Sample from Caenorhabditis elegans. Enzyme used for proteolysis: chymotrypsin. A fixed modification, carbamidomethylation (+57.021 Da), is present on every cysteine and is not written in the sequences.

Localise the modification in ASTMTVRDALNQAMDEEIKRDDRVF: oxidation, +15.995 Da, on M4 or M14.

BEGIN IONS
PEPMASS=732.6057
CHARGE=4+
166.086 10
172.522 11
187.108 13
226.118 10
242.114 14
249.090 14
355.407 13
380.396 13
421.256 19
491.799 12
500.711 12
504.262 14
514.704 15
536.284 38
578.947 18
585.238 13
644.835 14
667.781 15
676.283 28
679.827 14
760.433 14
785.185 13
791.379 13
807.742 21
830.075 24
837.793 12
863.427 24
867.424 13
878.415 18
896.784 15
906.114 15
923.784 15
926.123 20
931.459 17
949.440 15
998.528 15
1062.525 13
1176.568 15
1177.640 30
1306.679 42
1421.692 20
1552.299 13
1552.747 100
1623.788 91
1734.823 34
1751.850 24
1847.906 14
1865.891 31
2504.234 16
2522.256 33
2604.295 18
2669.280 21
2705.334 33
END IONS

The modification is on M4: ASTM[Oxidation]TVRDALNQAMDEEIKRDDRVF. It is M4, and not M14, that fits y12 at 1552.747, y13 at 1623.788 and y15 at 1865.891.

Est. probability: 99%
Peaks accounted for: y1 +F 166.086, y3 +RV 421.256, y4 +D 536.284, y9 1177.640, y10 +E 1306.679, y11 +D 1421.692, y12 +M 1552.747, y13 +A 1623.788, y14 +Q 1751.850, y15 +N 1865.891, y23^3 923.784, b8 878.415, b9 +A 949.440, b10 +L 1062.525, b11 +N 1176.568, y10-H2O^2 644.835, y14-NH3 1734.823, y14-H2O^2 867.424, y15-H2O 1847.906, y21-NH3 2504.234, y22-CH4SO 2604.295, y23-CH4SO 2705.334, b3-H2O 242.114, b10-CH4SO 998.528, b13-NH3^2 679.827, internal-TM[Oxidation] 249.090, internal-M[Oxidation]TVR 504.262